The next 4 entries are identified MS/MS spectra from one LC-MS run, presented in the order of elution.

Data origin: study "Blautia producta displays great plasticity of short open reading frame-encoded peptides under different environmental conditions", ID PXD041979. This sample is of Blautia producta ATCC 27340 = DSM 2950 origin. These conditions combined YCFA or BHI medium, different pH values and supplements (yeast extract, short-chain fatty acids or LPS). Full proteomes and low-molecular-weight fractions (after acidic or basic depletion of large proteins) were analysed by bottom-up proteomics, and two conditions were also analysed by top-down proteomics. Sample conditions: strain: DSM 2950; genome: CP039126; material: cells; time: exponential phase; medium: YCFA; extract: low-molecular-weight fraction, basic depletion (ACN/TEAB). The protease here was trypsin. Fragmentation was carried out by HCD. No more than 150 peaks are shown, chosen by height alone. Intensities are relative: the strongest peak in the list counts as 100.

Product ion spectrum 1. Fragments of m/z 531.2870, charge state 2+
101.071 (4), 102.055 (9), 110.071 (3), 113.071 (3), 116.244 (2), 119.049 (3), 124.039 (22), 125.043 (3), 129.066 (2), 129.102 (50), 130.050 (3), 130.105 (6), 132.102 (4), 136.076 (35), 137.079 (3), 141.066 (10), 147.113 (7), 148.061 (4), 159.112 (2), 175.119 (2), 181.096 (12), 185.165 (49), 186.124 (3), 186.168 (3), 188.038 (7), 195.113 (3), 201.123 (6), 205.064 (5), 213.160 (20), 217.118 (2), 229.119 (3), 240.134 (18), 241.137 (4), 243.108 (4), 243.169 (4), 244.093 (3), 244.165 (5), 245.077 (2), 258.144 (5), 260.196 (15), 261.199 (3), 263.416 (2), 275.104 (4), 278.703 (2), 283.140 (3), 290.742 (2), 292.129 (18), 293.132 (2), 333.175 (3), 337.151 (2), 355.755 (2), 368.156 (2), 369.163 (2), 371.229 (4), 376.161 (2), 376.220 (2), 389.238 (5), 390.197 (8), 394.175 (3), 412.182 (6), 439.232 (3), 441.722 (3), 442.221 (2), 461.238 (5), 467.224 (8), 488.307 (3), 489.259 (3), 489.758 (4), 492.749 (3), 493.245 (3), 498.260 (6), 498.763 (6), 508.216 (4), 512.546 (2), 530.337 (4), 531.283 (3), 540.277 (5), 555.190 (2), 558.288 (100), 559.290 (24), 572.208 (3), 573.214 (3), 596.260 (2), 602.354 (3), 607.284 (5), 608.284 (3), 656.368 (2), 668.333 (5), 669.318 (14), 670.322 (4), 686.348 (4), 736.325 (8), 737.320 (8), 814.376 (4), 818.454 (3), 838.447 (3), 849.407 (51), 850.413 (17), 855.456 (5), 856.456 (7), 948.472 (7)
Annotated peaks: y1 (147.11), y3 (333.18), y4 (390.20), y5 (461.24), y6 (558.29), y7 (686.35), y8 (849.41), y9 (948.47), b2 (213.16), b3 (376.22), y1-H2O (129.10), y2-H2O (258.14), y6-H2O (540.28), y7-H2O (668.33), y7-NH3 (669.32), a2 (185.17), prec²⁺ (531.28), int. AG (129.07), int. GGE (244.09), int. PAGG (283.14), int. YQ (292.13), int. PAGGE (412.18), Imm-Q (101.07), Imm-E (102.06), Imm-Y (136.08), y1-H2O isotope (130.11), Imm-Y isotope (137.08), a2 isotope (186.17), int. YQ isotope (293.13), y6 isotope (559.29), y7-NH3 isotope (670.32), y8 isotope (850.41)
First choice: LVYQPAGGEK
Estimated confidence: secure, 99%

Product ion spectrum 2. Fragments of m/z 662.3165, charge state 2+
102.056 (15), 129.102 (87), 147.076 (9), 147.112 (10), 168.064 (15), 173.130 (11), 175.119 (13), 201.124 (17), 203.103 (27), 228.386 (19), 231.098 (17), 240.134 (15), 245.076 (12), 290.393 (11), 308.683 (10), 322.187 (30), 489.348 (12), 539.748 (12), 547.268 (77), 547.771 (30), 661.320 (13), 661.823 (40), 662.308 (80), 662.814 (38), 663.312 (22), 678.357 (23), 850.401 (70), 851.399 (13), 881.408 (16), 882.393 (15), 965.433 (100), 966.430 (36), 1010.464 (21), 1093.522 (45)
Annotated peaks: y1 (175.12), y2 (322.19), y5 (678.36), y7 (850.40), y8 (965.43), y9 (1093.52), y9²⁺ (547.27), b2 (231.10), a2 (203.10), prec²⁺ (662.31), Imm-E (102.06), y9²⁺ isotope (547.77), prec²⁺ isotope (662.81), prec²⁺ 2nd isotope (663.31), y7 isotope (851.40), y8 isotope (966.43)
First choice: TEKDGDNLEFR
Estimated confidence: probable, 90%

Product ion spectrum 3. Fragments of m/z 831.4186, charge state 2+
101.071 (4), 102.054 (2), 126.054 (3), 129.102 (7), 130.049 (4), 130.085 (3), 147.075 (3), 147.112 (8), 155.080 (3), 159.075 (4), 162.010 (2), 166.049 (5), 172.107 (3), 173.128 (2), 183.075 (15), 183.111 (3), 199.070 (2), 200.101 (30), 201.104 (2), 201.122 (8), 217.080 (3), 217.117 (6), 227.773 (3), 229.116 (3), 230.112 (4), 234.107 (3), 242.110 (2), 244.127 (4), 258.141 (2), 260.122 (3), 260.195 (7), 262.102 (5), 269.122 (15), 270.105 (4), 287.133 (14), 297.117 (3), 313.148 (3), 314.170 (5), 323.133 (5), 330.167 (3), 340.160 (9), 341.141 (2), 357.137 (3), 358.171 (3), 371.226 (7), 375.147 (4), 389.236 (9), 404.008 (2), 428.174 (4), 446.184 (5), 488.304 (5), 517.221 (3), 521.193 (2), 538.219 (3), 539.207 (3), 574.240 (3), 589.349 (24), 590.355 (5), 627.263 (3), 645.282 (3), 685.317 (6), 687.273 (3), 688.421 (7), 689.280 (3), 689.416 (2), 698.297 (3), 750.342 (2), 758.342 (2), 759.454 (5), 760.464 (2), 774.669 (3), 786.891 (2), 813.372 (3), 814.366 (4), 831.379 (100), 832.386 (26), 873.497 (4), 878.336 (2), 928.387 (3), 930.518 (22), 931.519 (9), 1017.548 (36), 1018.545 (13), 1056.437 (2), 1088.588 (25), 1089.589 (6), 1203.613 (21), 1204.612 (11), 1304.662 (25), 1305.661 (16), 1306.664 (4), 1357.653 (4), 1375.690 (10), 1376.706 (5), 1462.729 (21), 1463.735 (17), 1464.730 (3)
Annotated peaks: y1 (147.11), y2 (260.20), y3 (389.24), y4 (488.30), y5 (589.35), y6 (688.42), y7 (759.45), y8 (873.50), y9 (930.52), y10 (1017.55), y11 (1088.59), y12 (1203.61), y13 (1304.66), y14 (1375.69), y15 (1462.73), b2 (200.10), b3 (287.13), b4 (358.17), b6 (574.24), b7 (645.28), y1-H2O (129.10), y1-NH3 (130.09), y3-H2O (371.23), y16-H2O²⁺ (786.89), b2-NH3 (183.08), b3-H2O (269.12), b3-NH3 (270.11), b4-H2O (340.16), b4-NH3 (341.14), b7-H2O (627.26), a2 (172.11), int. SA (159.08), int. VT-CO (173.13), int. VT-H2O (183.11), int. TD-H2O (199.07), int. VT (201.12), int. TD (217.08), int. VE (229.12), int. SAT-H2O (242.11), int. SAT (260.12), int. SATD (375.15), Imm-Q (101.07), Imm-E (102.05), b2 isotope (201.10), y5 isotope (590.36), y7 isotope (760.46), y9 isotope (931.52), y10 isotope (1018.55), y11 isotope (1089.59), y12 isotope (1204.61), y13 isotope (1305.66), y13 2nd isotope (1306.66), y15 isotope (1463.74), y15 2nd isotope (1464.73)
First choice: AQSATDASGNAVTVEIK
Estimated confidence: secure, 99%

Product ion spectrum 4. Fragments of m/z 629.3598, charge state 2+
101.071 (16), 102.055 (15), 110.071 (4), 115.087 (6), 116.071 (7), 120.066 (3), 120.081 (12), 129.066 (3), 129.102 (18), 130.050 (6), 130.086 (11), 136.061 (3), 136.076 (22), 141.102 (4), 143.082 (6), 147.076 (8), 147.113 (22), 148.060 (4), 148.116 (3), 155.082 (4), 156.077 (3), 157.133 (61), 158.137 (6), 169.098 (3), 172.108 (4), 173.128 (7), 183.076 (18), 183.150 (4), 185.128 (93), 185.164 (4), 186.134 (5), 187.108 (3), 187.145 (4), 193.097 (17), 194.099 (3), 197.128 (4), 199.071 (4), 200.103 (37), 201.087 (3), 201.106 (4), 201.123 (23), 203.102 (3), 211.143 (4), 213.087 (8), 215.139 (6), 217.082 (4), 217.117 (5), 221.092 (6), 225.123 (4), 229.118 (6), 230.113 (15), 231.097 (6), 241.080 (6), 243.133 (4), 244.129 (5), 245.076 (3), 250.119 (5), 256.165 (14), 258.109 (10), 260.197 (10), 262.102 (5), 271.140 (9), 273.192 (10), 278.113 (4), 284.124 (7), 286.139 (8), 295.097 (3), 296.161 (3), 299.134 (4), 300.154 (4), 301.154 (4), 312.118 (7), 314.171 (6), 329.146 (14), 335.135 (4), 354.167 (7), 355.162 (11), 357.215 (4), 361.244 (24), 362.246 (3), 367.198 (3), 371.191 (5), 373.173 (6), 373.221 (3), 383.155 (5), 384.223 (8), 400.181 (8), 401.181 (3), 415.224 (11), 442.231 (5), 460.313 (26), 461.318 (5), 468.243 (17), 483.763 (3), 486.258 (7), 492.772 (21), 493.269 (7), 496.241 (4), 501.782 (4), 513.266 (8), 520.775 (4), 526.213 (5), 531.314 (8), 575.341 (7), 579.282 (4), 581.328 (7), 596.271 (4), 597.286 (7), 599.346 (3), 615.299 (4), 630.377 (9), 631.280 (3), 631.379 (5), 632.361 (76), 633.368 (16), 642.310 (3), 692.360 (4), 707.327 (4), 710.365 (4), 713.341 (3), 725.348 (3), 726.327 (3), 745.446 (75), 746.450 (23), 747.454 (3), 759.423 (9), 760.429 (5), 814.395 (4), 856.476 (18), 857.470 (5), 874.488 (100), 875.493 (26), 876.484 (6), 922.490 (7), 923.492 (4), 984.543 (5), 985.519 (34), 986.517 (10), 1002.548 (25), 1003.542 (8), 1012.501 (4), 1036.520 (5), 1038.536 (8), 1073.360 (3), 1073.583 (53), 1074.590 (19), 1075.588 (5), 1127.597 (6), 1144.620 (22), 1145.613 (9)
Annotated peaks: y1 (147.11), y2 (260.20), y3 (361.24), y4 (460.31), y5 (575.34), y6 (632.36), y7 (745.45), y8 (874.49), y9 (1002.55), y9²⁺ (501.78), y10 (1073.58), y11 (1144.62), b2 (185.13), b3 (256.17), b4 (384.22), b5 (513.27), y1-H2O (129.10), y1-NH3 (130.09), y8-H2O (856.48), y9-H2O (984.54), y9-NH3 (985.52), y9-H2O²⁺ (492.77), y11-NH3 (1127.60), b4-NH3 (367.20), b5-NH3 (496.24), a2 (157.13), int. AA-CO (115.09), int. AA (143.08), int. AQ-CO (172.11), int. VT-CO (173.13), int. TI-CO (187.15), int. TI-H2O (197.13), int. AQ (200.10), int. VT (201.12), int. TI (215.14), int. EL-H2O (225.12), int. QE-CO (230.11), int. EL (243.13), int. QE (258.11), int. AAQ (271.14), int. LGD (286.14), int. ELG (300.15), int. AQE (329.15), int. QEL (371.19), int. GDVT (373.17), int. AAQE (400.18), int. AQEL (442.23), Imm-Q (101.07), Imm-E (102.06), y1 isotope (148.12), a2 isotope (158.14), b2 isotope (186.13), int. AQ isotope (201.11), y3 isotope (362.25), int. AAQE isotope (401.18), y4 isotope (461.32), y9-H2O²⁺ isotope (493.27), y6 isotope (633.37), y7 isotope (746.45), y7 2nd isotope (747.45), y8 isotope (875.49), y9-NH3 isotope (986.52), y10 isotope (1074.59), y10 2nd isotope (1075.59)
First choice: LAAQELGDVTIK
Estimated confidence: probable, 90%